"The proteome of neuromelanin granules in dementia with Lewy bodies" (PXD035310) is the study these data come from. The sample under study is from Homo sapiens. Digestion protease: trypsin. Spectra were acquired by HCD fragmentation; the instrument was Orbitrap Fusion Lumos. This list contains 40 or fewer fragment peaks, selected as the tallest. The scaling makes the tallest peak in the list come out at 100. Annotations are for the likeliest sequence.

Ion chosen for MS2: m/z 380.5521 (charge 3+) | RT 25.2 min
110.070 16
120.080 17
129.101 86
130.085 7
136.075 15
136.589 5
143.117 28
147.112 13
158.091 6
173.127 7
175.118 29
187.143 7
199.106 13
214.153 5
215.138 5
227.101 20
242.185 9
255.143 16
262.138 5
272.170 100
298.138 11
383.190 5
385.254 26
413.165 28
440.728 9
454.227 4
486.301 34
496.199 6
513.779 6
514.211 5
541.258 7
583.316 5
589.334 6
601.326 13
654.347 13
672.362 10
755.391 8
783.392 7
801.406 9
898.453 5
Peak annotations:
y2^2: 136.589
y1-NH3: 158.091
y1: 175.118
TL-CO internal: 187.143
PE-CO internal: 199.106
TL internal: 215.138
PE internal: 227.101
b2: 242.185
y2-NH3: 255.143
y2: 272.170
PEA internal: 298.138
y3: 385.254
PEAD internal: 413.165
y8-H2O^2: 440.728
y4: 486.301
y9^2: 513.779
PEADT internal: 514.211
y5-H2O: 583.316
y5: 601.326
b6: 654.347
y6: 672.362
b7: 755.391
y7-H2O: 783.392
y7: 801.406
y8: 898.453
Possible sequences:
- LKPEADTLPR, 99%
Modified residues: none | Chemical formula: C50H86N14O16 | Calculated mass: 1138.6346 Da | Precursor error: -0.1 ppm | Cleavages seen: 9 of 9 | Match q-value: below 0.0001